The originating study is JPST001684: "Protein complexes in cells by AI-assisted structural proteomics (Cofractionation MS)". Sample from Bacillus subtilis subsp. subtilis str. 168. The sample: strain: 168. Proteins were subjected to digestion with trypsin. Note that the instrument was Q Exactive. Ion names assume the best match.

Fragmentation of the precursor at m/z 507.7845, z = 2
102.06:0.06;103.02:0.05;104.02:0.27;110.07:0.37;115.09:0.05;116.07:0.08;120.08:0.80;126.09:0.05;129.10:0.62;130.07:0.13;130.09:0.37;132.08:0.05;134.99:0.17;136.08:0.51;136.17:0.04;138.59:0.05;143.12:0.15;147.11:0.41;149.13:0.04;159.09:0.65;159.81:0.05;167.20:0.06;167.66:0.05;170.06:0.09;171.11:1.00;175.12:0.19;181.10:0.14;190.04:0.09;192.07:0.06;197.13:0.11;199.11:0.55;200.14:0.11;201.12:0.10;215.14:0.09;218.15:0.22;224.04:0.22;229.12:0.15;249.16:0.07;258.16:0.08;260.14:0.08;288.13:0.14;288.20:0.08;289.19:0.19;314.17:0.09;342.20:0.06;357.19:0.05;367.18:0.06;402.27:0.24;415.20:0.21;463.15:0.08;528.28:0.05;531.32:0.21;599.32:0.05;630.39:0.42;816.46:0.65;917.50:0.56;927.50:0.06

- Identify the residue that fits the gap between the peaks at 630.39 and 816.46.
  The difference is 186.07, which corresponds to tryptophan (W), residue mass 186.08.

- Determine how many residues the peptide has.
  Number of residues: 9.

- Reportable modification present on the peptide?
  No reportable modification.

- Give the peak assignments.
  y1 at 147.11, y2 at 218.15, y3 at 289.19, y4 at 402.27, y5 at 531.32, y6 at 630.39, y7 at 816.46, y8 at 917.50, b2 at 199.11, y1-H2O at 129.10, y1-NH3 at 130.09, y2-H2O at 200.14, y2-NH3 at 201.12, b2-H2O at 181.10, b3-H2O at 367.18, a2 at 171.11, a3 at 357.19, internal VE at 229.12, internal TW-CO at 260.14, internal TW at 288.13, internal ELA at 314.17, internal VEL at 342.20, internal WVE at 415.20, internal WVEL at 528.28, immonium E at 102.06, immonium W at 159.09

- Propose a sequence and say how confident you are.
  PTWVELAAK, 99%

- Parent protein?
  Deoxyribose-phosphate aldolase (deoC, P39121), residues 40 to 48.